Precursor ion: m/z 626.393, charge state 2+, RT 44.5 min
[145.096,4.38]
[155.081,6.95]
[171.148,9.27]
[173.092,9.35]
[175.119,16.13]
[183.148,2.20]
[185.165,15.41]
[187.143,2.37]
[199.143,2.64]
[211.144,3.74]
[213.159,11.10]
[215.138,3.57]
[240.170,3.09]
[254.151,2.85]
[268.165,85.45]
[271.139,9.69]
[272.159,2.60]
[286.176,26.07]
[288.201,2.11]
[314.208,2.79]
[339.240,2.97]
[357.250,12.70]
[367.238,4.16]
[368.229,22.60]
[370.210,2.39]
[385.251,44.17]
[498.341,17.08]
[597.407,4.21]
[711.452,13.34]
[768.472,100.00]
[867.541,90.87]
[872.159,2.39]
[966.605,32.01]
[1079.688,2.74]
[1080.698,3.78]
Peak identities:
175.119,y1+
288.201,y2+
498.341,y4+
597.407,y5+
711.452,y6+
768.472,y7+
966.605,y9+
1079.688,y10+
173.092,b2+
286.176,b3+
867.541,b9+
368.229,y3-NH3+
155.081,b2-H2O+
268.165,b3-H2O+
367.238,b4-H2O+
145.096,a2+
171.148,int. VV-CO
183.148,int. LP-CO
185.165,int. LV-CO
187.143,int. TL-CO
199.143,int. VV
211.144,int. LP
213.159,int. LV
215.138,int. TL
271.139,int. VGN
314.208,int. TLV
370.210,int. VVGN
Match: ATLVVGNVLPLR
Confidence: 0.99
Formula: C57H102N16O15
Calculated monoisotopic mass: 1250.7711 Da
Bond coverage: 9 of 11
Neutral mass: 1250.771 Da

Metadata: Species of origin: Arabidopsis thaliana. Experimental condition: material: seedlings; genotype: expressing LTi6b-GFP; treatment: control bait LTi6b-GFP; time: 10 days old; extract: GFP-Trap immunoprecipitation, on-bead trypsin digest. The protease here was trypsin. The peptide ions were fragmented by HCD; the mass spectrometer was Q Exactive.